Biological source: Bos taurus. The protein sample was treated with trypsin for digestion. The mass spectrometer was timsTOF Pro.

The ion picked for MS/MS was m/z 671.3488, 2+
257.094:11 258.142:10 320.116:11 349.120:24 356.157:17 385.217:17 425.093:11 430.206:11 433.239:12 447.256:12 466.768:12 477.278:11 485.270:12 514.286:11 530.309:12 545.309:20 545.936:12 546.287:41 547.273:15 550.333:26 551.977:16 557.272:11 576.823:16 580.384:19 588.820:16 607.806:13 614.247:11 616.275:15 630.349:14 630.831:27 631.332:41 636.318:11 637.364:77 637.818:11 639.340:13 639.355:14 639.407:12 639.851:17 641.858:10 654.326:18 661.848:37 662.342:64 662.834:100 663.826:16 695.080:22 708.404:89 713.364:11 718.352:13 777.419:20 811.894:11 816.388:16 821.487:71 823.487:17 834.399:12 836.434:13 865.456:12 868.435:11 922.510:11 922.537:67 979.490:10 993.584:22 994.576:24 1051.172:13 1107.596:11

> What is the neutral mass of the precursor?
1340.683 Da. Working: subtract the proton mass 1.00728 from the m/z, then multiply by 2.

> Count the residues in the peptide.
The peptide has 12 residues.

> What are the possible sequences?
M[Oxidation]SNATLASYIVR
Estimated confidence: 0.99
Alternative assignments: nothing close

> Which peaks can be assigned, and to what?
b3 349.120, b4-64 356.157, y10-18^2+ 545.309, y4 550.333, y11-18^2+ 588.820, b6-18 616.275, y5 637.364, precursor-18^2+ 662.342, precursor-17^2+ 662.834, y6 708.404, y7 821.487, y8 922.537, y9 993.584, y10 1107.596

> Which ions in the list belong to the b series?
b3.

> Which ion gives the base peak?
The ion observed at m/z 662.834 is precursor-17^2+. It represents the whole peptide after loss of ammonia.

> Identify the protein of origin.
Deoxyribonuclease-1 (DNASE1, P00639), residues 38 to 49 (shared; other genes: 1).

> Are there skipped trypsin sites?
Missed sites: 0.